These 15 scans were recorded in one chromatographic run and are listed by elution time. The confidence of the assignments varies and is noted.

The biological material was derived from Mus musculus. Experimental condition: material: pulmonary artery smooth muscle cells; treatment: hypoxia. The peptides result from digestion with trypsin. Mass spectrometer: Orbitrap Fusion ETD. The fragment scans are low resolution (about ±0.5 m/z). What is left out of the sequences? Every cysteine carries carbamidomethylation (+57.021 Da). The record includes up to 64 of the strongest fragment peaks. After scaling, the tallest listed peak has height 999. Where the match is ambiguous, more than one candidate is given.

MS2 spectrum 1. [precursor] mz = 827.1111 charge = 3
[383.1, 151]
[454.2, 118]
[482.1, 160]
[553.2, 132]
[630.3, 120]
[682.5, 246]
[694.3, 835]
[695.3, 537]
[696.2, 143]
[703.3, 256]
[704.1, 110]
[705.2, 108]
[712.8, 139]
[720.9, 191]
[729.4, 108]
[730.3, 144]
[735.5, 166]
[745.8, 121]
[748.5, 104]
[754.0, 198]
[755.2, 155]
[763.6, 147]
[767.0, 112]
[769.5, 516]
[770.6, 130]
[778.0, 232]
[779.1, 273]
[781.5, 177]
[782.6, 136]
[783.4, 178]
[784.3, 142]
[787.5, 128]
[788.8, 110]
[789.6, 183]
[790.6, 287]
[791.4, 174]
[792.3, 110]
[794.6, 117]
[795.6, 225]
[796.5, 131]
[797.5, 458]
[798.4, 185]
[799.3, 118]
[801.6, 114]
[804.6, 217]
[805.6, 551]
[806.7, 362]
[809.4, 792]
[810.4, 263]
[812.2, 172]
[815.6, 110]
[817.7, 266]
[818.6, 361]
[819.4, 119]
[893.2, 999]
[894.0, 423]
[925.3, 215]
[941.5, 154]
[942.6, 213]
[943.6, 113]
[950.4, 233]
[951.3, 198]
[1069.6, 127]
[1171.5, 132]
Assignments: 630.3 -> y8, 694.3 -> b8, 729.4 -> y9, 769.5 -> b16^2+, 893.2 -> y19^2+, 925.3 -> b19^2+, 941.5 -> y11, 1069.6 -> y12, 1171.5 -> b13
Best candidate: GGGPGPRDPPPGETHKLVVVGGGGVGK picked at isotope +1
Confidence: 40%

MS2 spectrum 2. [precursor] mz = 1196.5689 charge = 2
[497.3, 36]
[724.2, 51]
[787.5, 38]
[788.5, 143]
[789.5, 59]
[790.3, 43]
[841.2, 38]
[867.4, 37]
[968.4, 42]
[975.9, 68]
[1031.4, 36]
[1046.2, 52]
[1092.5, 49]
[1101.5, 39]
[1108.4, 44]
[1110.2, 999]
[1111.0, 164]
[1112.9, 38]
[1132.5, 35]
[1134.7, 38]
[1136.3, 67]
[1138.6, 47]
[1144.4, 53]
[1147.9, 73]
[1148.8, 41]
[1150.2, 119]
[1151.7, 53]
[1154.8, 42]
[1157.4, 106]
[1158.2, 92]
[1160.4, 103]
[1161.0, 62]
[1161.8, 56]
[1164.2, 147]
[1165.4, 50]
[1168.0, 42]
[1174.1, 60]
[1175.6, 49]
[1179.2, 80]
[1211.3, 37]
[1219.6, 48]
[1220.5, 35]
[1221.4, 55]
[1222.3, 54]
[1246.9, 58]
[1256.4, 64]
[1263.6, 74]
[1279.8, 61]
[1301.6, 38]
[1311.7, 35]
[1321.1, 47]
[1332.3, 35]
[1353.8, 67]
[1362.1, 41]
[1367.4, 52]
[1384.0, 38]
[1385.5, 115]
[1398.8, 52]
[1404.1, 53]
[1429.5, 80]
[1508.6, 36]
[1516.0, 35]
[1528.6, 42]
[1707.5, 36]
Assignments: 1110.2 -> y23^2+, 1256.4 -> b13
Best candidate: GDPGDQVKVEGSSTASSGSQLAEGK picked at isotope +1
Confidence: 35%

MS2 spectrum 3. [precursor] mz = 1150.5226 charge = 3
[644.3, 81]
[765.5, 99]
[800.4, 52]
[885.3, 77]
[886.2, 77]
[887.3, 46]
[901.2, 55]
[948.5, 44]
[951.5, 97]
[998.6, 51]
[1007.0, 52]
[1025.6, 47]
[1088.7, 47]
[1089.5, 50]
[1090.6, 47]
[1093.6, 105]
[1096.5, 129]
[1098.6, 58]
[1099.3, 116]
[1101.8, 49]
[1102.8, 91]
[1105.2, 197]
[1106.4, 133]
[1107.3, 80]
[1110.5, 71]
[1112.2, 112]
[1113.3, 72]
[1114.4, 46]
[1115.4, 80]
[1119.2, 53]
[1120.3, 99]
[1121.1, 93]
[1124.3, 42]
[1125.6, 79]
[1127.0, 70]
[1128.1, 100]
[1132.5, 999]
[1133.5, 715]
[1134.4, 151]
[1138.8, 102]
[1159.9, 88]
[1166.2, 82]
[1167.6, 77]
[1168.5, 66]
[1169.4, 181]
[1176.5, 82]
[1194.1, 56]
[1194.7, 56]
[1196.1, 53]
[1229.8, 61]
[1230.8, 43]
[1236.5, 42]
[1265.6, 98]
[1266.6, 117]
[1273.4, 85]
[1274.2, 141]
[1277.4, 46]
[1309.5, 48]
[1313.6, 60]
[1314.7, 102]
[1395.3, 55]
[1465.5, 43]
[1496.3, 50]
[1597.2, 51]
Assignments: 765.5 -> b15-18^2+ or y13^2+, 885.3 -> b8-18, 1089.5 -> y9, 1132.5 -> a11, 1196.1 -> y21^2+, 1274.2 -> y23^2+, 1314.7 -> y11, 1496.3 -> y27^2+, 1597.2 -> y29^2+
Best candidate: QKSDAEEDGVTGSQDEEDSKPKAEEDEILN(deam)R
Confidence: 40%
Other possibilities: QKSDAEEDGVTGSQDEEDSKPKAEEDEILNR picked at isotope +1 (confidence 35%); QKSDAEEDGVTGSQ(deam)DEEDSKPKAEEDEILNR (confidence 5%)
A deamidated peptide is hard to tell from a heavier isotope of the unmodified one.

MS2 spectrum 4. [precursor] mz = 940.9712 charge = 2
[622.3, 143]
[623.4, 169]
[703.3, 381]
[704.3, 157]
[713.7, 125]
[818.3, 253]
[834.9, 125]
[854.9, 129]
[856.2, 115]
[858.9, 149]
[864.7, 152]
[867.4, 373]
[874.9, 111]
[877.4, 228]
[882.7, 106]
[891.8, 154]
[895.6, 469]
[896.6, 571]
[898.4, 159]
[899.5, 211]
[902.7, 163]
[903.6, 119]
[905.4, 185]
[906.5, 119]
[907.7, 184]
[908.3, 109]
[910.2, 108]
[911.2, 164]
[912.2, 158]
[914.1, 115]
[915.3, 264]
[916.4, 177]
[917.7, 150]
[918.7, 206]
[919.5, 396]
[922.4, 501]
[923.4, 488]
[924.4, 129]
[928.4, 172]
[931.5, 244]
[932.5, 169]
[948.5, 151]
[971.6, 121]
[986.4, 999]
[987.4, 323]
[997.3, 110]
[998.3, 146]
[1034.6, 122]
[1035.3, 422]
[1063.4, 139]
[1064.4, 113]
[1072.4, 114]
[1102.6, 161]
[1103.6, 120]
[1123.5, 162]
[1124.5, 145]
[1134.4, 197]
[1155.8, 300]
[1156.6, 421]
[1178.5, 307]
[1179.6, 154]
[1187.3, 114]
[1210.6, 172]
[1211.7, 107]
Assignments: 703.3 -> y6, 704.3 -> y6 isotope, 818.3 -> y7, 834.9 -> y15^2+, 877.4 -> b8-18, 986.4 -> y9, 987.4 -> y9 isotope, 1063.4 -> b10, 1064.4 -> b10 isotope, 1123.5 -> y10, 1124.5 -> y10 isotope, 1178.5 -> b11, 1179.6 -> b11 isotope, 1210.6 -> y11, 1211.7 -> y11 isotope
Best candidate: VLELSESHPAN(deam)GEQTIR
Confidence: 95%

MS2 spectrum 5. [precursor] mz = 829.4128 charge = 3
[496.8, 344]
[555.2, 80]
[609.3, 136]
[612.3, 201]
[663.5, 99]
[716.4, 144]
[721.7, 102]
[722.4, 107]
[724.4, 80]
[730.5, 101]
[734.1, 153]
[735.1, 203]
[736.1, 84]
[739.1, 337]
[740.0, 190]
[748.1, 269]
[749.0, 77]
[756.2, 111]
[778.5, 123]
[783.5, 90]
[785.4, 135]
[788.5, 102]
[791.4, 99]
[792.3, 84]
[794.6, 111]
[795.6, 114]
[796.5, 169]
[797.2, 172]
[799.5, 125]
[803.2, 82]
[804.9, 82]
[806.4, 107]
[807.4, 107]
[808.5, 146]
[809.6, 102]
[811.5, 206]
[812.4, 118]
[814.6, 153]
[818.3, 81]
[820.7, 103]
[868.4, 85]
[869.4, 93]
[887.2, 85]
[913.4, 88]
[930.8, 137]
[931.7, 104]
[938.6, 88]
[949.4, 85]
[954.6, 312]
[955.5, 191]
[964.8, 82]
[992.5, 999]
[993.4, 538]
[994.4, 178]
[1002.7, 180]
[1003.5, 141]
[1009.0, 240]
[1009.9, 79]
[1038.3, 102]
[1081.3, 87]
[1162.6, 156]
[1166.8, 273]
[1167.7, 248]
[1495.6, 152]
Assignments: 496.8 -> y10^2+, 555.2 -> y5, 612.3 -> y6, 748.1 -> b17^2+, 797.2 -> b10, 930.8 -> y19^2+, 992.5 -> y10, 993.4 -> y10 isotope, 1002.7 -> y21^2+, 1038.3 -> y22^2+, 1162.6 -> y12, 1166.8 -> y25^2+
Best candidate: GPP(ox)GSAGSP(ox)GKDGLNGLP(ox)GPIGP(ox)P(ox)GPR
Confidence: 15%
Other possibilities: GPP(ox)GSAGSP(ox)GKDGLNGLP(ox)GPIGPP(ox)GP(ox)R (confidence 15%)
The fragments leave the site open.

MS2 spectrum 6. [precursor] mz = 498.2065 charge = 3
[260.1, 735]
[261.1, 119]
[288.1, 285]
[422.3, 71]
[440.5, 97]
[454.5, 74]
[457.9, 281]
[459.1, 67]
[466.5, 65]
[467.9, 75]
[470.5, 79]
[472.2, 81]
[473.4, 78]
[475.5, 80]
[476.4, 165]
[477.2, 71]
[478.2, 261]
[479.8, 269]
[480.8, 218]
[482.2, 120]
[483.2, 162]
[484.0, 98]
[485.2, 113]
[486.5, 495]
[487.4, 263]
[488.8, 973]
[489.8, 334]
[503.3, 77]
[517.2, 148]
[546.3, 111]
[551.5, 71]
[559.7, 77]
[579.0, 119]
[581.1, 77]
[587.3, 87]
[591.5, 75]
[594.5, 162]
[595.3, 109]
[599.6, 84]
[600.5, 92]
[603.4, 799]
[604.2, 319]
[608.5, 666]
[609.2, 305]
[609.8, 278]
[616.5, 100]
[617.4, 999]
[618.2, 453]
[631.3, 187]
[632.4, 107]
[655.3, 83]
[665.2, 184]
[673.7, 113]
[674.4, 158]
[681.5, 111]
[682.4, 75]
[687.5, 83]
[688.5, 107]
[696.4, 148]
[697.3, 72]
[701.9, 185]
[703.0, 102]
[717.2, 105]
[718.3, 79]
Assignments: no assignments
Best candidate: unknown

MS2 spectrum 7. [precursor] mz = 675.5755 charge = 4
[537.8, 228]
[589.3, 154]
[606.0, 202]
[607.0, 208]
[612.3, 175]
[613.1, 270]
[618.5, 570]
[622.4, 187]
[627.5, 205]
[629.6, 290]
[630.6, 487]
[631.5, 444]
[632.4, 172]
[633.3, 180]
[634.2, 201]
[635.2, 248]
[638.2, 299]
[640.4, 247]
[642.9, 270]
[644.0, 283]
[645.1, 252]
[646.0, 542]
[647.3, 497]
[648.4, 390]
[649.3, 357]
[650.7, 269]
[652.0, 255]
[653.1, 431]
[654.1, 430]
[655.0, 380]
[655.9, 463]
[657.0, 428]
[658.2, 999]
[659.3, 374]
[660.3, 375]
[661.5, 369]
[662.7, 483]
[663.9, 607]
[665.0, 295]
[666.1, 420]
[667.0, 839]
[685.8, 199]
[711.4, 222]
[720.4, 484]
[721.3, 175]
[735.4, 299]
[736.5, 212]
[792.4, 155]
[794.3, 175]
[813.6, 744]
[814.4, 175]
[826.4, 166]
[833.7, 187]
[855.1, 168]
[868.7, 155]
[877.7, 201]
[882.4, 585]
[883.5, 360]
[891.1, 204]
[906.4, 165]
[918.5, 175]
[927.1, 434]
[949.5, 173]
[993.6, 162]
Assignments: 537.8 -> b10^2+, 655.9 -> y11^2+, 720.4 -> y12^2+, 813.6 -> y13^2+, 826.4 -> b14^2+, 877.7 -> y14^2+, 949.5 -> y16^2+
Best candidate: KRPDFASSGQWEVYTQSN(deam)GKEQR
Confidence: 60%
Other possibilities: KRPDFASSGQWEVYTQSNGKEQ(deam)R (confidence 30%); KRPDFASSGQWEVYTQ(deam)SNGKEQR (confidence 5%)
The fragments leave the site open.

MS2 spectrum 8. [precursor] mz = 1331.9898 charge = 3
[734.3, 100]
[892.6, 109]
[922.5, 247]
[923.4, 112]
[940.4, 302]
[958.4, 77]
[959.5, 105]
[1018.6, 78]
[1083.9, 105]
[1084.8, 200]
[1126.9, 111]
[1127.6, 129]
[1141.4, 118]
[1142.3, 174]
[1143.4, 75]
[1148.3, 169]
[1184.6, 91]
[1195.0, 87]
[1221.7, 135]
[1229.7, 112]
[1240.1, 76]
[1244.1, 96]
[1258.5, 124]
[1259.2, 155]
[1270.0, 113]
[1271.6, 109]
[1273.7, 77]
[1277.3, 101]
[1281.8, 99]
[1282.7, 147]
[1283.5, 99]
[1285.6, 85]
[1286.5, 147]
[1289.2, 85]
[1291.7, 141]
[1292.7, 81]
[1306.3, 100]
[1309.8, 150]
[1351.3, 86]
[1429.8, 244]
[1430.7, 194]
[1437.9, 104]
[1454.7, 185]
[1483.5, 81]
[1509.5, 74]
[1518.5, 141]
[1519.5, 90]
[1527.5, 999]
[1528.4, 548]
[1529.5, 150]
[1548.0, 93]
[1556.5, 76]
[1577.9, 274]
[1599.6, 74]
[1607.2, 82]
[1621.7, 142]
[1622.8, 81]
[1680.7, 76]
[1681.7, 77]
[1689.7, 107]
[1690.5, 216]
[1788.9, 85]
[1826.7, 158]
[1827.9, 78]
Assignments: 734.3 -> b7-18, 922.5 -> b9-18 or b26^3+, 940.4 -> b9, 958.4 -> y9, 1018.6 -> y28^3+, 1083.9 -> y19^2+, 1148.3 -> y20^2+, 1184.6 -> y33^3+, 1221.7 -> b12, 1229.7 -> y11, 1270.0 -> y23^2+, 1273.7 -> b24-18^2+, 1282.7 -> b24^2+, 1351.3 -> y24^2+, 1429.8 -> y13, 1430.7 -> y13 isotope, 1518.5 -> b28^2+ or y28-18^2+, 1527.5 -> y28^2+, 1577.9 -> y29^2+, 1599.6 -> b16, 1621.7 -> y30^2+, 1689.7 -> y31^2+, 1826.7 -> b18, 1827.9 -> b18 isotope
Best candidate: LSLEGDHSTPPSAYGSVKPYTNFDAERDALNIETAVK picked at isotope +1
Confidence: 80%
Other possibilities: LSLEGDHSTPPSAYGSVKPYTN(deam)FDAERDALNIETAVK (confidence 5%)
A deamidated peptide is hard to tell from a heavier isotope of the unmodified one.

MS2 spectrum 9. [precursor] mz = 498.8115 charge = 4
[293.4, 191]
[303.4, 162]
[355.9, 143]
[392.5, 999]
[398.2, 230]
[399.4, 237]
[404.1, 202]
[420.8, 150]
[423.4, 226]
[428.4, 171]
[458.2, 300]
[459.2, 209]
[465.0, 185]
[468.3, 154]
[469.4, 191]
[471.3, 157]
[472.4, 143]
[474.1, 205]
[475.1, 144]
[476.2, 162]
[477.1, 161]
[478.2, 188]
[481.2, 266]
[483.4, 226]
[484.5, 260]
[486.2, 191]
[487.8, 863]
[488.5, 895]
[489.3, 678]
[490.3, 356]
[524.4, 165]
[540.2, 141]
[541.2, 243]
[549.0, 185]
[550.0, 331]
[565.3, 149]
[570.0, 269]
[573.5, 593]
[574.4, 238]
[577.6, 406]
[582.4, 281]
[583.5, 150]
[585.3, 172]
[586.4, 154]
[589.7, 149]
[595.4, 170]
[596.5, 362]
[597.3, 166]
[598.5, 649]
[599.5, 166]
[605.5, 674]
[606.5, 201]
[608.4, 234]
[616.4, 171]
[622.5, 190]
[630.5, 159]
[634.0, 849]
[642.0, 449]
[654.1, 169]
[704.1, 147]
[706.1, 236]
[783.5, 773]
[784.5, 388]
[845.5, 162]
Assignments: 355.9 -> b8^2+, 392.5 -> y7^2+, 399.4 -> b9^2+, 469.4 -> b5 or y4-17, 486.2 -> y4, 541.2 -> y10^2+ or b13^2+, 570.0 -> y11^2+, 573.5 -> y5, 574.4 -> y5 isotope, 582.4 -> b6, 598.5 -> y12^2+, 605.5 -> b14^2+, 642.0 -> y13^2+, 654.1 -> b15^2+, 706.1 -> y15^2+, 783.5 -> y7, 784.5 -> y7 isotope
Best candidate: AKVAVLGASGGIGQPLSLLLK
Confidence: 99%

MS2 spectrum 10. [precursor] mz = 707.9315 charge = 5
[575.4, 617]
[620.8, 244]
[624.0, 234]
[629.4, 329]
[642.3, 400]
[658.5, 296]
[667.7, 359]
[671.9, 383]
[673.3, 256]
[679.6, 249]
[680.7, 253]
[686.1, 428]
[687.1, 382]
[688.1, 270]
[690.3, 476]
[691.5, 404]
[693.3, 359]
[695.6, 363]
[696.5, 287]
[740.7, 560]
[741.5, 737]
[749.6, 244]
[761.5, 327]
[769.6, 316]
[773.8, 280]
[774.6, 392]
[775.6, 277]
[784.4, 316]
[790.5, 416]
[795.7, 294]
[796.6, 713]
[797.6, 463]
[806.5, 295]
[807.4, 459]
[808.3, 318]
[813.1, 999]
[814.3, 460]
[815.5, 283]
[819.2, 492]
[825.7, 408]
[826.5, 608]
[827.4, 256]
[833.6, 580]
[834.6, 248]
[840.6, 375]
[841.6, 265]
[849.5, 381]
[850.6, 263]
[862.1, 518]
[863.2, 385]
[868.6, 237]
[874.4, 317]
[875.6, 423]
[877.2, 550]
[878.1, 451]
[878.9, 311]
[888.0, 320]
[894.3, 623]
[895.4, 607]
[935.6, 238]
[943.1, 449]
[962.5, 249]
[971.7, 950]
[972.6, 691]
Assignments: 624.0 -> b10^2+, 673.3 -> b5-17, 690.3 -> b5, 840.6 -> y7, 874.4 -> b7, 943.1 -> y16^2+, 971.7 -> y17^2+
Best candidate: FRCPEALFQPSFLGMESCGIHETTFNSIMK picked at isotope +1
Confidence: 60%
Other possibilities: FRCPEALFQPSFLGMESCGIHETTFN(deam)SIMK (confidence 10%); FRCPEALFQ(deam)PSFLGMESCGIHETTFNSIMK (confidence 10%)

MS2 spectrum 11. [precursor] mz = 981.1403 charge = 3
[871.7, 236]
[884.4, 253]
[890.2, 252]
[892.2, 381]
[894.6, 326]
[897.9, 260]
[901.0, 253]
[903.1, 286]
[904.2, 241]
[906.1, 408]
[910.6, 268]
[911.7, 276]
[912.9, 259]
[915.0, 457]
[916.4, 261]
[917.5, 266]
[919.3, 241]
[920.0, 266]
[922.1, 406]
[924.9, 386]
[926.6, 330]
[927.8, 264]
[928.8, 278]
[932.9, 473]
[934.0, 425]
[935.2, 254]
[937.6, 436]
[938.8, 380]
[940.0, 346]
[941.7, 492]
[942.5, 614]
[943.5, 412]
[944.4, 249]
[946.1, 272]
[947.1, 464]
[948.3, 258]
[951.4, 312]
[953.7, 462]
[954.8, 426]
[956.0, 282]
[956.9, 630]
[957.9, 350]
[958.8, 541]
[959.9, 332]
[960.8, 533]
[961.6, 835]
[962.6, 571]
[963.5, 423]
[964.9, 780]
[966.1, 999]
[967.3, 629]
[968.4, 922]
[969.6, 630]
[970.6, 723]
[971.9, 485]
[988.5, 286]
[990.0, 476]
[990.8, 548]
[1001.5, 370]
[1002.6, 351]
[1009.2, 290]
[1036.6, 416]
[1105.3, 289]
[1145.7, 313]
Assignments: 884.4 -> y7, 890.2 -> y15^2+
Best candidate: SYFSTNGIEYNIIRVPMASCDFSIR picked at isotope +1
Confidence: 30%

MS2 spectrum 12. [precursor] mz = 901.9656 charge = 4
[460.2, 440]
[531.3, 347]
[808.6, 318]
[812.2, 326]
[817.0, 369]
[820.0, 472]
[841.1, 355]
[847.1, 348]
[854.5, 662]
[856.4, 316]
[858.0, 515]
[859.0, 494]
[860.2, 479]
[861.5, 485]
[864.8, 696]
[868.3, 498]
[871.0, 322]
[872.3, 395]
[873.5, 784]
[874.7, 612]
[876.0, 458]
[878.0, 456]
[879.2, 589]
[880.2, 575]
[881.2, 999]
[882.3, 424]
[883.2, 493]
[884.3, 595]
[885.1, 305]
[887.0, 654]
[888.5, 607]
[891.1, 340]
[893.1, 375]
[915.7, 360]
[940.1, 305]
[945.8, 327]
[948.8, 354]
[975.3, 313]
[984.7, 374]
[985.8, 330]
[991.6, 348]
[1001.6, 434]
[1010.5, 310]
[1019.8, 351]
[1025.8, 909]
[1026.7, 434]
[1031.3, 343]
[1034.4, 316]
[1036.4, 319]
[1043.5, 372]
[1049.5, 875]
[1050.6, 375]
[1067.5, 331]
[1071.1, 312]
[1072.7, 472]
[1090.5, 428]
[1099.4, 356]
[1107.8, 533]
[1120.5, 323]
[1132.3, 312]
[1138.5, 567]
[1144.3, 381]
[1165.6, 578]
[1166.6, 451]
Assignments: 460.2 -> y4 or b5, 531.3 -> y5, 915.7 -> b16^2+, 1001.6 -> y18^2+, 1165.6 -> y10, 1166.6 -> y10 isotope
Best candidate: ISATSIFFESMPYKLNPQTGLIDYDQLALTAR picked at isotope +1
Confidence: 35%

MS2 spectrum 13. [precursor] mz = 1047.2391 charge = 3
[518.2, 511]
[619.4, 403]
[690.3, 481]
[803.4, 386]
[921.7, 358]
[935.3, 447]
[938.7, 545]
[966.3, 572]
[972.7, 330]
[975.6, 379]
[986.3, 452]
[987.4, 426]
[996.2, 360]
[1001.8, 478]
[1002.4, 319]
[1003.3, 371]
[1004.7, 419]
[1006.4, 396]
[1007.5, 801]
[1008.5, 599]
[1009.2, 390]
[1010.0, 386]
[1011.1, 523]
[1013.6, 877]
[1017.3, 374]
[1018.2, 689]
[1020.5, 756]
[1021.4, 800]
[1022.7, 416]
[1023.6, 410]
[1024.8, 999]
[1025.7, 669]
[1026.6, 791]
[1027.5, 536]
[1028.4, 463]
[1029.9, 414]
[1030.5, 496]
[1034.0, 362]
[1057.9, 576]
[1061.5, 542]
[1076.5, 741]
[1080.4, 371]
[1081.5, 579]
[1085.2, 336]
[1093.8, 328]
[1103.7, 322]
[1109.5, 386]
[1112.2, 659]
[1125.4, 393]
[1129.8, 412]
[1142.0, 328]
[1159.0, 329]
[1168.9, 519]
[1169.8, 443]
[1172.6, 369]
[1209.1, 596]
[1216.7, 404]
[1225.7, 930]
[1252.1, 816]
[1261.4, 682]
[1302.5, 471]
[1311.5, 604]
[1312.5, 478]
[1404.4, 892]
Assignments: 518.2 -> y4, 619.4 -> y5, 690.3 -> y6, 803.4 -> y7, 1085.2 -> y20^2+, 1142.0 -> y21^2+, 1225.7 -> b24^2+, 1261.4 -> b25^2+, 1404.4 -> b28^2+
Best candidate: AGTLDLSLSLPGKQQ(deam)VVSVEEALLATGQWK
Confidence: 20%
Other possibilities: AGTLDLSLSLPGKQ(deam)QVVSVEEALLATGQWK (confidence 15%)
The fragments leave the site open.

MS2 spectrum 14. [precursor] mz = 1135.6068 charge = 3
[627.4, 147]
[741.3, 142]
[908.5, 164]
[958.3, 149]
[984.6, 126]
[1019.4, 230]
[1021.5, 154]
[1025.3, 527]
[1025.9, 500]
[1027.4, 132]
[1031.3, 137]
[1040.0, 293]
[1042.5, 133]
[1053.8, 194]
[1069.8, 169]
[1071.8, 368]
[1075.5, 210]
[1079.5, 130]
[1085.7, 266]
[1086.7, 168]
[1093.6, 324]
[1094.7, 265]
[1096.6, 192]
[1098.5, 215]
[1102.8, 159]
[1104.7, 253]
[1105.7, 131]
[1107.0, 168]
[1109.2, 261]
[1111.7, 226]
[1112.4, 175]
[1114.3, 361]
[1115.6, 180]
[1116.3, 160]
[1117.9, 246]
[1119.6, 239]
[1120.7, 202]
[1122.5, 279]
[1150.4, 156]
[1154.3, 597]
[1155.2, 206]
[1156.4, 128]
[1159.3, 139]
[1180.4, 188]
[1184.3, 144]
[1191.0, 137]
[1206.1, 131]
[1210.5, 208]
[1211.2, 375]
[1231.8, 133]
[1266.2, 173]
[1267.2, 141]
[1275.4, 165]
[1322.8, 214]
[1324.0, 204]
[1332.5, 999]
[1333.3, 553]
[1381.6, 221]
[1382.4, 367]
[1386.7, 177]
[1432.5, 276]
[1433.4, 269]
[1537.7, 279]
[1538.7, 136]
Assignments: 741.3 -> b8, 908.5 -> y19^2+, 958.3 -> y20^2+, 1025.9 -> y31^3+, 1075.5 -> y22^2+, 1098.5 -> b11, 1154.3 -> y24^2+, 1275.4 -> y26^2+, 1332.5 -> y27^2+, 1382.4 -> y28^2+, 1537.7 -> y31^2+
Best candidate: SGDAPLTVN(deam)ELGTAYVSATTGAVATALGLNALTKR
Confidence: 55%
Other possibilities: SGDAPLTVNELGTAYVSATTGAVATALGLN(deam)ALTKR (confidence 10%); SGDAPLTVNELGTAYVSATTGAVATALGLNALTKR picked at isotope +1 (confidence 5%)

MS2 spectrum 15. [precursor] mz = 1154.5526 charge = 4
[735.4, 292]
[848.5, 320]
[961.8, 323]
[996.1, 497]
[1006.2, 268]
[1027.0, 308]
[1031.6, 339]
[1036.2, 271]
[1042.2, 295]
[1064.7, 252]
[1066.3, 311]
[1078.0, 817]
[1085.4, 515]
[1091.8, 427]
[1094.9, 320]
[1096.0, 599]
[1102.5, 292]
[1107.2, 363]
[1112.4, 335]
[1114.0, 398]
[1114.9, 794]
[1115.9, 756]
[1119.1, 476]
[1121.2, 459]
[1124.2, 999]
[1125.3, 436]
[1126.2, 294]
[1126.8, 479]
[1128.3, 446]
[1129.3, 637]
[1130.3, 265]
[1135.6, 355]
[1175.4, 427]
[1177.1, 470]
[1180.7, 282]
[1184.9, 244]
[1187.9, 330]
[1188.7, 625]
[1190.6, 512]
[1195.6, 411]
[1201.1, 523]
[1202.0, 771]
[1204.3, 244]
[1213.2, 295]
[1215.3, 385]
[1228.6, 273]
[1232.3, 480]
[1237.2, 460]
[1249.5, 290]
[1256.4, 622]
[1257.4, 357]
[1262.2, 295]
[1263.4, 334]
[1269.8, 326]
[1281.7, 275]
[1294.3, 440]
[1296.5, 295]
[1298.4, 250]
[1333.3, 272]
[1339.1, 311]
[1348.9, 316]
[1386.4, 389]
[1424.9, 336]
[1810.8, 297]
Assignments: 735.4 -> y6, 848.5 -> y7, 1296.5 -> b23^2+
Best candidate: ENDDVVSEDLVQQDVQDLYEAGELKWGTDEAQFIYILGNR picked at isotope +1
Confidence: 45%